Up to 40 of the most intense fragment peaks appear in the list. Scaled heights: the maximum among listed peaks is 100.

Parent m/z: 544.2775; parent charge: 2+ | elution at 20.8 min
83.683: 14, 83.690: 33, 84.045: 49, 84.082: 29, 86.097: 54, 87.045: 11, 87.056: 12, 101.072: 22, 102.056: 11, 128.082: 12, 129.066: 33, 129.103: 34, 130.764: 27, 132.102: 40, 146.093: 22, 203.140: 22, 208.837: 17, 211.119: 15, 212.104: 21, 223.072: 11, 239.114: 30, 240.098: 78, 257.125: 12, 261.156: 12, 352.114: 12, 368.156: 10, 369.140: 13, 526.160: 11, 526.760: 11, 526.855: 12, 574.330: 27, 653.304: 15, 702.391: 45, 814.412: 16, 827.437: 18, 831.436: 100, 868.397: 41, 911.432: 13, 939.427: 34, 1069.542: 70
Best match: QQEQRTNAL
Chance of being right: 99%
Modified residues: none; Elemental formula: C43H74N16O17; Error: -1.2 ppm; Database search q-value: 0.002; Protein match: Protein Daple (CCDC88C, Q9P219); Location: 1238-1246; Taxon: Homo sapiens; Precursor neutral mass: 1086.540 Da
What each peak is: 132.102 -> y1 | 203.140 -> y2 | 574.330 -> y5 | 702.391 -> y6 | 831.436 -> y7 | 257.125 -> b2 | 814.412 -> y7-NH3 | 239.114 -> b2-H2O | 240.098 -> b2-NH3 | 368.156 -> b3-H2O | 369.140 -> b3-NH3 | 653.304 -> b5-NH3 | 868.397 -> b7-NH3 | 939.427 -> b8-NH3 | 101.072 -> a1 | 84.045 -> Imm-E-H2O | 86.097 -> Imm-L/I | 87.056 -> Imm-N | 102.056 -> Imm-E

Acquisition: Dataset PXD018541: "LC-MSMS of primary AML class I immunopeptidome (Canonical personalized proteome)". The sample comes from Homo sapiens. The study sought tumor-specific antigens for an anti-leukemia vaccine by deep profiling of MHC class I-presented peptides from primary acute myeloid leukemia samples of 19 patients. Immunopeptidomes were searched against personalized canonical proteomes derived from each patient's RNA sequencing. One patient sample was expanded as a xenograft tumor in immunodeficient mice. Sample conditions: material: leukemic blasts; clinical group: acute myeloid leukemia; extract: MHC class I peptides. The peptides were analyzed without enzymatic digestion. Mass spectrometer: Q Exactive HF.